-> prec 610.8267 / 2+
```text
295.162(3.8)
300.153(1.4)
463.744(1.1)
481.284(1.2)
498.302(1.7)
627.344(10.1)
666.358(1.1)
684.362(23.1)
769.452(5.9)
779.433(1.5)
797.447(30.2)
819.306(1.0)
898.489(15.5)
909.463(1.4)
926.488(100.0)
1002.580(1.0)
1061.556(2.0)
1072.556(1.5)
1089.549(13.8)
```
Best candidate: REVLEGLEYL
Probability correct: 95%
Runners-up: none close
Monoisotopic mass: 1219.6449 Da; Mass error: -4.9 ppm; Share of listed intensity explained: 98%; Backbone bonds with an ion: 6 of 9; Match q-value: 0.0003; Observed mass: 1219.639 Da
Fragment matches:
* 295.162 = y2
* 300.153 = internal-LEG
* 463.744 = b8++
* 498.302 = b4
* 627.344 = b5
* 666.358 = b6-H2O
* 684.362 = b6
* 769.452 = a7
* 779.433 = b7-H2O
* 797.447 = b7
* 898.489 = a8
* 909.463 = b8-NH3
* 926.488 = b8
* 1061.556 = a9
* 1089.549 = b9

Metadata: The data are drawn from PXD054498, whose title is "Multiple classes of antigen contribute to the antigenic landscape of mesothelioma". The biological source of the sample is Homo sapiens. The sample: material: pleural effusion cells; clinical group: epithelioid malignant pleural mesothelioma; extract: HLA class I peptides (W6/32 immunoprecipitation). The peptides were measured without protease digestion. Instrument: Bruker Daltonics timsTOF series.